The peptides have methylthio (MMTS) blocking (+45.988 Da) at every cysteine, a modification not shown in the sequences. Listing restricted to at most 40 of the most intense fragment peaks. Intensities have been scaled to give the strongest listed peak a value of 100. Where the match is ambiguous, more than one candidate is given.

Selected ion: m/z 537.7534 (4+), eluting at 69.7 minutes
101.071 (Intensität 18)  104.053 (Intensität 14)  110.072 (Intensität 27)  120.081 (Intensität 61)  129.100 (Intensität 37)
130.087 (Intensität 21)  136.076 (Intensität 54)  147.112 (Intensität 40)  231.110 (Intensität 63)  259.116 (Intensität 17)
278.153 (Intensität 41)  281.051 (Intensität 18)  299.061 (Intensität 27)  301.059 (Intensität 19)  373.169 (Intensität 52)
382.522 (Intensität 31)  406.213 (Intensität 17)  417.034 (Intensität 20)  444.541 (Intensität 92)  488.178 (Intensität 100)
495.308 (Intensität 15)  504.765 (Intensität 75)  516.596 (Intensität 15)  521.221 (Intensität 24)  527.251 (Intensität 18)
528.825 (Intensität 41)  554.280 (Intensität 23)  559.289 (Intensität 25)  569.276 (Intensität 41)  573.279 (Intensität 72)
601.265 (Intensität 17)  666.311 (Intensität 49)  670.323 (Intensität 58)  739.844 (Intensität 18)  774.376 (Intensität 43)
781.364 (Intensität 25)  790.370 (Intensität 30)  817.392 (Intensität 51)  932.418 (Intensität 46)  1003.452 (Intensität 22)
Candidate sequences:
  QFD(-h2o)DIPRPGHADFTYQMK (confidence 45%)
  QFDD(-h2o)IPRPGHADFTYQMK (confidence 45%)
  other (confidence 10%)
The doubt is over which residue is modified.
Neutral mass: 2146.984 Da
Interpreted peaks, assuming the first: 101.071 (a1) | 104.053 (immonium M) | 110.072 (immonium H) | 120.081 (immonium F) | 130.087 (y1-17) | 136.076 (immonium Y) | 147.112 (y1) | 278.153 (y2) | 382.522 (b10^3+) | 406.213 (y3) | 444.541 (b12^3+) | 488.178 (b4) | 527.251 (b14^3+) | 554.280 (y14^3+) | 569.276 (y4) | 573.279 (b10^2+) | 601.265 (b5) | 666.311 (b12^2+) | 670.323 (y5) | 739.844 (b13^2+) | 774.376 (y13^2+) | 781.364 (b14-18^2+) | 790.370 (b14^2+) | 817.392 (y6) | 932.418 (y7) | 1003.452 (y8)

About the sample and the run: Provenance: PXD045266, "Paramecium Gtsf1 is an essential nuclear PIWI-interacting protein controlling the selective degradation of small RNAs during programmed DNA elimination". Organism: Paramecium triaurelia. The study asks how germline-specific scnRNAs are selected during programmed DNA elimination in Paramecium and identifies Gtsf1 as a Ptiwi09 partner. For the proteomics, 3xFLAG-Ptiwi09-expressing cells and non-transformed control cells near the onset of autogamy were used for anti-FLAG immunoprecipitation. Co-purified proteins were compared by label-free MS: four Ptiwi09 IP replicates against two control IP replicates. Conditions of this sample: strain: 51; material: whole cells; time: about 1.5 h before onset of autogamy; extract: anti-FLAG immunoprecipitation. enzyme=trypsin. Mass spectrometer used: LTQ Orbitrap Elite.